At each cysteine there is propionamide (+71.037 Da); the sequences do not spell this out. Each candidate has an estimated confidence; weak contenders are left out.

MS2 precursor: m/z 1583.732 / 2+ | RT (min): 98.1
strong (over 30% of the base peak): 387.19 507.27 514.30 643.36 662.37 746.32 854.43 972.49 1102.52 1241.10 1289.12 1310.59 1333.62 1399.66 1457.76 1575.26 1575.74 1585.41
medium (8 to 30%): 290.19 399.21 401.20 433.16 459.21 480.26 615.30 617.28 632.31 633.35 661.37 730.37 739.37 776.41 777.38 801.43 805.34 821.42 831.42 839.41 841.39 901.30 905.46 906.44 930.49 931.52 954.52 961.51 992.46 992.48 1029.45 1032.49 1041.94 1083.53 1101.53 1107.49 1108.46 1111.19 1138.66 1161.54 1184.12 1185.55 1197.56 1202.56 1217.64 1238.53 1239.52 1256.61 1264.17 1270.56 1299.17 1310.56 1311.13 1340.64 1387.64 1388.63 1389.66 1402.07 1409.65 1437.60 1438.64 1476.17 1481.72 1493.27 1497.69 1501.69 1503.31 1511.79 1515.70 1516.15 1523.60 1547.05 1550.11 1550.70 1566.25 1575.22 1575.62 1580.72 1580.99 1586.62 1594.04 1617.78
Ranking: {"ALESSEELLETANQTLQAMDSEDFPQAAK": "99%"}
Modified residues: none
Molecular formula: C133H212N34O53S
Bonds covered: 15 of 28
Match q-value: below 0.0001
Observed mass: 3165.449 Da
Order taken from the database: A1-S4, S5-E6, A12-N13, Q17-A18, S21-D23, P25-K29
Fragment assignments: 514.30 (y5); 661.37 (y6); 992.46 (y9); 1107.49 (y10); 1238.53 (y11); 1437.60 (y13); 1550.70 (y14); 401.20 (b4); 617.28 (b6); 746.32 (b7); 972.49 (b9); 1101.53 (b10); 1202.56 (b11); 1387.64 (b13); 1515.70 (b14); 841.39 (b8-H2O); 1083.53 (b10-H2O); 1497.69 (b14-H2O); 1575.22 (precursor-NH3^2); 433.16 (ESSE internal); 459.21 (SEEL internal)

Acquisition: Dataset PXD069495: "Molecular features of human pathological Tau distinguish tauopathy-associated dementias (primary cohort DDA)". Sample source (organism): Homo sapiens. Experimental condition: material: cerebral cortex; clinical group: Alzheimer disease; extract: sarkosyl-insoluble fraction. Enzyme used for proteolysis: trypsin. Acquisition was done on timsTOF Pro.